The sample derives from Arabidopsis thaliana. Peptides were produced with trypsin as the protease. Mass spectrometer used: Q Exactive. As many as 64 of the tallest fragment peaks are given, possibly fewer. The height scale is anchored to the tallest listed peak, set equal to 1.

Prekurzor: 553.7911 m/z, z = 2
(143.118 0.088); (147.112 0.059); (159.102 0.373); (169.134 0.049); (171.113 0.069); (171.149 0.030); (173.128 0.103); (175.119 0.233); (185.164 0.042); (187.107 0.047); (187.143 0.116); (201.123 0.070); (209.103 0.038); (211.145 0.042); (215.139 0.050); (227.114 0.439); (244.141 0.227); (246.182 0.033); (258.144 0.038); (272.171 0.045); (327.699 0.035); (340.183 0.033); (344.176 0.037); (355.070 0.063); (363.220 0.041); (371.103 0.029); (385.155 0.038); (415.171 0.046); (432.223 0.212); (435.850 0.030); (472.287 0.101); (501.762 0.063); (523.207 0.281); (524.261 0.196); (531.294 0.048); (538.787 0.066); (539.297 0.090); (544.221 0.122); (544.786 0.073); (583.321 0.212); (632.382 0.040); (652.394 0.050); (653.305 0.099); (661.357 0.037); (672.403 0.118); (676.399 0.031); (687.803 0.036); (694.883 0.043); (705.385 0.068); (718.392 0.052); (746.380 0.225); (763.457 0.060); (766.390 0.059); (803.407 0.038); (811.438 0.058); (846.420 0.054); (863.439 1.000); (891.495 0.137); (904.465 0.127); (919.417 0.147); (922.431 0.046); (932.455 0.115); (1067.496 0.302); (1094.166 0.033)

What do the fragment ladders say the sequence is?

Since the precursor at m/z 553.7911 has charge 2+, its neutral mass is 1105.568 Da.

y ions read from the C-terminal end; the starting point is water plus a proton (19.018):
y1 175.119: +156.101 = R
y3 524.261: +349.142 = a gap that may be W + Y (this step gives no order)
y4 653.305: +129.044 = E
y5 766.390: +113.085 = L/I
y6 863.439: +97.049 = P
Last y -> MH+ (whole peptide): 243.14 = a gap that may be D + K, or R + S (this step gives no order)

b ladder from the N-terminus, baseline proton = 1.007:
b2 244.141: +243.134 = a gap that may be D + K, or R + S (this step gives no order)
b? 583.321: +339.180 = a stretch of undetermined residues
b? 746.380: +163.059 = Y
b? 932.455: +186.075 = W
From the final b ion to the whole peptide (MH+ minus water): 156.11 = R

Together the steps give (243.134 Da)PLEYWR, with each open stretch written as its mass. L is written for L/I.

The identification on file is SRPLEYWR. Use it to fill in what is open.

243.134: SR, 243.133 by calculation
Whole peptide: calculated 1105.567 Da, measured 1105.568.

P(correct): 99%
Labelled peaks: y1 at 175.119 | internal-PL at 211.145 | b2-NH3 at 227.114 | b2 at 244.141 | y2-NH3 at 344.176 | y6++ at 432.223 | y7-NH3++ at 501.762 | y3 at 524.261 | precursor-H2O++ at 544.786 | b5 at 583.321 | y4 at 653.305 | a6 at 718.392 | b6 at 746.380 | y5 at 766.390 | y6-NH3 at 846.420 | y6 at 863.439 | a7 at 904.465 | b7 at 932.455